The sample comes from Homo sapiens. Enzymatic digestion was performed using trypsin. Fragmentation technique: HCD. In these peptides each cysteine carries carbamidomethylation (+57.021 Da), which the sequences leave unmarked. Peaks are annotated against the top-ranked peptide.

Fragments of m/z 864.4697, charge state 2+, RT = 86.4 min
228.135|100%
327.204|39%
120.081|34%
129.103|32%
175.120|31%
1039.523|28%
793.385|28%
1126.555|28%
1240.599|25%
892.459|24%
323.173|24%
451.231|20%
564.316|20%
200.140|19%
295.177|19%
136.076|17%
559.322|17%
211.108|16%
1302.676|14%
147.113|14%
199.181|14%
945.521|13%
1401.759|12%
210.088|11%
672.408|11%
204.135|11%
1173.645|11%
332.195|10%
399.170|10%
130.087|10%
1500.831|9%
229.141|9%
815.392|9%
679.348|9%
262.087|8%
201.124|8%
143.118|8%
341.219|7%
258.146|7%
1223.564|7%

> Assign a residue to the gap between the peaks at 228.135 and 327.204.
Measured gap 99.069 versus residue mass 99.068: a match to valine (V).

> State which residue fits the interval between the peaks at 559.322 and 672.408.
Gap of 113.086 observed, consistent with residue mass 113.084 for leucine or isoleucine (L/I).

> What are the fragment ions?
b2+ = 228.135, b3+ = 327.204, y1-H2O+ = 129.103, b9-NH3+ = 1039.523, a2+ = 200.140, y5+ = 559.322, b2-NH3+ = 211.108, y11+ = 1302.676, y1+ = 147.113, y8+ = 945.521, y12+ = 1401.759, y6+ = 672.408, y2+ = 204.135, y10+ = 1173.645, y3+ = 332.195, y1-NH3+ = 130.087, y13+ = 1500.831, b2+ 13C = 229.141, internal LLN = 341.219

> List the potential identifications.
VQVVEDICLLNIQGK
P(correct): 99%

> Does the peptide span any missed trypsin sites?
None present.

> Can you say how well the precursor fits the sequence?
The theoretical value, m/z 864.4717, yields a relative error of -2.3 ppm.